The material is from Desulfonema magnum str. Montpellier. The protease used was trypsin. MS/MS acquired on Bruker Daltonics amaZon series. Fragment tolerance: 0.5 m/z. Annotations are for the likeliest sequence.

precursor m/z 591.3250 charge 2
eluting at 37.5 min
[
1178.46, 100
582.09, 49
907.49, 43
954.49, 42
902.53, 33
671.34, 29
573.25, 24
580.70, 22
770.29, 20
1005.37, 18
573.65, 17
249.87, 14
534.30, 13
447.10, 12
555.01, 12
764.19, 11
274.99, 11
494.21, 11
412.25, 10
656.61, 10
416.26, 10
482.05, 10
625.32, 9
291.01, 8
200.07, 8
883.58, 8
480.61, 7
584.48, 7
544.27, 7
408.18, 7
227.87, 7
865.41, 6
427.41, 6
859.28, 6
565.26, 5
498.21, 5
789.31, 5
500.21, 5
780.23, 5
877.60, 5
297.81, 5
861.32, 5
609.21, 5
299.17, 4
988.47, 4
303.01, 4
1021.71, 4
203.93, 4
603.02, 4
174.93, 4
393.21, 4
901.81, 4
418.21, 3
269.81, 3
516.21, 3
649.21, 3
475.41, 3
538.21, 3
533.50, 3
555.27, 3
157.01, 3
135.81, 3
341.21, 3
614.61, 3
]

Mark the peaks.
274.99 (y3), 447.10 (y5), 671.34 (y7), 770.29 (y8), 883.58 (y9), 954.49 (y10), 534.30 (y11 2+), 299.17 (b3), 412.25 (b4), 907.49 (b9), 865.41 (y9-H2O), 494.21 (b5-NH3), 200.07 (a2), 582.09 (precursor-H2O 2+)

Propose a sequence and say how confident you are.
NIALVSHGDAGK, 0.99

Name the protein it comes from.
Elongation factor G (fusA2, A0A975GQC8), residues 10 to 21.

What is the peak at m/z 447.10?
At m/z 447.10 the ion is y5, which denotes the last 5 residues (GDAGK), charge 1+.

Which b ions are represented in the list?
b3, b4 and b9.